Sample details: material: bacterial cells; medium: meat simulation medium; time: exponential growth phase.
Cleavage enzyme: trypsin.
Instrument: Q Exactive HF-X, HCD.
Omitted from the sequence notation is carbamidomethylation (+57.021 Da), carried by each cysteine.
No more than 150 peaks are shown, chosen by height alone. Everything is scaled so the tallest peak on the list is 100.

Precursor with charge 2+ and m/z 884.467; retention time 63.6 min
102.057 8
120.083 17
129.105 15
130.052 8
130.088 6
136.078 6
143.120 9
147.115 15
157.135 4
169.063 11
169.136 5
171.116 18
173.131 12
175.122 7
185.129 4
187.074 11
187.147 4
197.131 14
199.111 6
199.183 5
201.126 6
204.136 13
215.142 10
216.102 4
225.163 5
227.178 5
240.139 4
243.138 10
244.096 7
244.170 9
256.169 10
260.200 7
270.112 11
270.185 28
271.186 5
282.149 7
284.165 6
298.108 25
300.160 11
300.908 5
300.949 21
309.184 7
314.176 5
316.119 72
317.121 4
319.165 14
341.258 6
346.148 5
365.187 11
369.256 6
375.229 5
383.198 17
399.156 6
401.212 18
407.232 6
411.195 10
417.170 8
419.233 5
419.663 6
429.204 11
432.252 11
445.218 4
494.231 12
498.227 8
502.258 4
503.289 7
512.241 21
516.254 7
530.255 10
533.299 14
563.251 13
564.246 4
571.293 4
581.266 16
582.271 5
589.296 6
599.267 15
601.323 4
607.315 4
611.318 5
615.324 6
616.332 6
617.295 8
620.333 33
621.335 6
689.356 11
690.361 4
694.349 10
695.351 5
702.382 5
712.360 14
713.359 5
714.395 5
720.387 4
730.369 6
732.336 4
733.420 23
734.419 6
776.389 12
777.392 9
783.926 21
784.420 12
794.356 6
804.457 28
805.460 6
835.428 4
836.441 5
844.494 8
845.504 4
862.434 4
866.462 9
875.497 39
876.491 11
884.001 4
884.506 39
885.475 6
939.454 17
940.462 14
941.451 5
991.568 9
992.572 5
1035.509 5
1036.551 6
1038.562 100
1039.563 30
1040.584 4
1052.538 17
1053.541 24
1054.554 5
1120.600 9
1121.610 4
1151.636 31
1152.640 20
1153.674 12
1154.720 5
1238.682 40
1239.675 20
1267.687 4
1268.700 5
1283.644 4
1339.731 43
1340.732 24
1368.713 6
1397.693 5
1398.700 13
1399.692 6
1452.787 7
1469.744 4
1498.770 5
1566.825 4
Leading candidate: EGEITSIYAALSTLDGK (prob. 99%)
PTMs: none | Bonds covered: 14 of 16 | Source protein: Uncharacterized protein (BTBSAS_90058, A0A1D2LPM0) | Residues: 37-53 | Order taken from the database: E1-G2, S6-I7
Fragment annotation: 102.06: a1+, 129.11: y1-H2O+, 130.09: y1-NH3+, 136.08: Y immonium, 147.12: y1+, 157.14: internal AL-CO, 169.06: b2-H2O+, 173.13: internal SI-CO, 185.13: internal AL, 187.07: b2+, 187.15: internal IT-CO, 197.13: internal IT-H2O, 201.13: internal SI, 204.14: y2+, 215.14: internal IT, 243.14: internal EI, 256.17: internal AAL, 282.15: internal GEI-H2O, 298.11: b3-H2O+, 300.16: internal GEI, 316.12: b3+, 317.12: b3+ 13C, 319.17: y3+, 401.21: a4+, 411.20: b4-H2O+, 419.23: internal IYAA, 429.20: b4+, 432.25: y4+, 502.26: a5+, 512.24: b5-H2O+, 530.26: b5+, 533.30: y5+, 620.33: y6+, 621.34: y6+ 13C, 702.38: a7+, 712.36: b7-H2O+, 713.36: b7-H2O+ 13C, 730.37: b7+, 733.42: y7+, 734.42: y7+ 13C, 804.46: y8+, 805.46: y8+ 13C, 875.50: y9+, 1035.51: b10+, 1038.56: y10+, 1039.56: y10+ 13C, 1238.68: y12+, 1239.68: y12+ 13C, 1339.73: y13+, 1340.73: y13+ 13C
Looks chimeric with: GLVVDMVIYSGEGADIK, charge 2, m/z 883.47; its peaks: 171.12: b2+, 260.20: y2+, 270.19: b3+, 369.26: b4+, 375.23: y3+, 503.29: y5+, 615.32: b6+, 689.36: y7+, 714.40: b7+, 776.39: y8+, 939.45: y9+, 1052.54: y10+